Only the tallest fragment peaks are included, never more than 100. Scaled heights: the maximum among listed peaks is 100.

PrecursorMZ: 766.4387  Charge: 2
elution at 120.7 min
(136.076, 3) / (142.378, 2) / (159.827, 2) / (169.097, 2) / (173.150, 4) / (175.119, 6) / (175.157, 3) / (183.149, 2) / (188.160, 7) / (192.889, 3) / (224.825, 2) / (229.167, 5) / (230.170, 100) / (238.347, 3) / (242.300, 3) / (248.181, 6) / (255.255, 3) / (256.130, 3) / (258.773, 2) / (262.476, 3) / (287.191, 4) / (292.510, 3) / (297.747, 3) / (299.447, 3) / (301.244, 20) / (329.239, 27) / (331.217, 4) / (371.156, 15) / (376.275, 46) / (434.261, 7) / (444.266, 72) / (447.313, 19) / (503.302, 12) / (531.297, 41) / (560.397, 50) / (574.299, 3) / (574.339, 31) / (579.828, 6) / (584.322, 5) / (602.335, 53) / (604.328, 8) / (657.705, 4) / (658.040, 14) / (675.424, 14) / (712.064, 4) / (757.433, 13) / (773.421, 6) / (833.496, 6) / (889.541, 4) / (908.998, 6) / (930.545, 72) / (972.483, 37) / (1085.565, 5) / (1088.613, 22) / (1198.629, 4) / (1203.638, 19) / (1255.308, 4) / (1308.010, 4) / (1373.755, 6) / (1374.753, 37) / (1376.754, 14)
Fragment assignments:
376.275  y1 +K(+229.16)
447.313  y2 +A
560.397  y3 +L
675.424  y4 +D
833.496  y6 +GT
930.545  y7 +P
1088.613  y9 +SA
1203.638  y10 +D
329.239  b1 +(+229.16)-V
444.266  b2 +D
531.297  b3 +S
602.335  b4 +A
972.483  b8
1085.565  b9 +L
584.322  b4-H2O
301.244  a1
503.302  a3
574.339  a4
757.433  p-H2O++
169.097  internal AP
256.130  internal SAP
371.156  internal DSAP
230.170  intact tag
Assignment: (+229.16)-VDSAPGTDLAK(+229.16)
P(correct): 0.99
Alternative assignments: none
Formula: C61[13C]8H116N14[15N]2O22
Bond coverage: 9 of 10
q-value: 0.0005
Source protein: Keratin, type I cytoskeletal 19 (KRT19, P08727)
Location: 237-247
Protein's organism: Homo sapiens
Precursor neutral mass: 1530.863 Da
Residues the ladder does not order: G6-T7

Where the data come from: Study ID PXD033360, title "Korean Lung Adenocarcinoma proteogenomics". The sample under study is from Homo sapiens. Sample conditions: material: lung tissue; clinical group: never-smoker lung adenocarcinoma without EGFR or ALK alteration; extract: tryptic peptides, high-pH reversed-phase fraction, global proteome; fraction: 9. The digest was prepared with trypsin. The mass spectrometer used was Q Exactive, with HCD as the fragmentation method.